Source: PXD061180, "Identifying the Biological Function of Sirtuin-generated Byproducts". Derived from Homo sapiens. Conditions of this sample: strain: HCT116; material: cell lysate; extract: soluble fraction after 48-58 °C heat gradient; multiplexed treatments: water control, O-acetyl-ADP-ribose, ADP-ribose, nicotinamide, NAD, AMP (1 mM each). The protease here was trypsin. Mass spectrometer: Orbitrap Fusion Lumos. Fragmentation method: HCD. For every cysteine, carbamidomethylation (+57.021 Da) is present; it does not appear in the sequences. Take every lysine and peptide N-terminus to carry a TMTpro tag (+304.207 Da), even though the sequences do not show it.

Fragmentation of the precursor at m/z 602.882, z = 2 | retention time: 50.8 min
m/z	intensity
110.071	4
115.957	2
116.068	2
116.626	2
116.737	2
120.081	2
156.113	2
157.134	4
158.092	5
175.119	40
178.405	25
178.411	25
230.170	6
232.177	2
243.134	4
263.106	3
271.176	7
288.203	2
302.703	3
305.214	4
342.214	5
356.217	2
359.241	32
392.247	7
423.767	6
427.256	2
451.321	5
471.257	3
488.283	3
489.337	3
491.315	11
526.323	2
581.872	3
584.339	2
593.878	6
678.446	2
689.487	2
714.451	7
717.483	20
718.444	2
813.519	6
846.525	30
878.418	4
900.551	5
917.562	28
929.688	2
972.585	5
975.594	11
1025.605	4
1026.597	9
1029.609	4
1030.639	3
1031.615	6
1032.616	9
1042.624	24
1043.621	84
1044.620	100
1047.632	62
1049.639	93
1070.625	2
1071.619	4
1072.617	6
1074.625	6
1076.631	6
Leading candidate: SVLLEAIR
Confidence: near certain, 99%
Other candidates: nothing close
Modifications: only the fixed ones
Formula: C48[13C]7H98N12[15N]2O15
Calculated mass: 1203.7512 Da
Backbone bonds with an ion: 6 of 7
Organism: Homo sapiens
Neutral mass: 1203.749 Da
Stretches of unproven order: none
Ions assigned: [(158.092, "y1-NH3"), (175.119, "y1"), (271.176, "y2-NH3"), (288.203, "y2"), (305.214, "intact tag"), (342.214, "y3-NH3"), (356.217, "internal LLE"), (359.241, "y3"), (392.247, "b1"), (427.256, "internal LLEA"), (471.257, "y4-NH3"), (488.283, "y4"), (491.315, "b2"), (584.339, "y5-NH3"), (593.878, "precursor-H2O^2"), (689.487, "a4"), (714.451, "y6"), (717.483, "b4"), (813.519, "y7"), (846.525, "b5"), (917.562, "b6"), (1030.639, "b7")]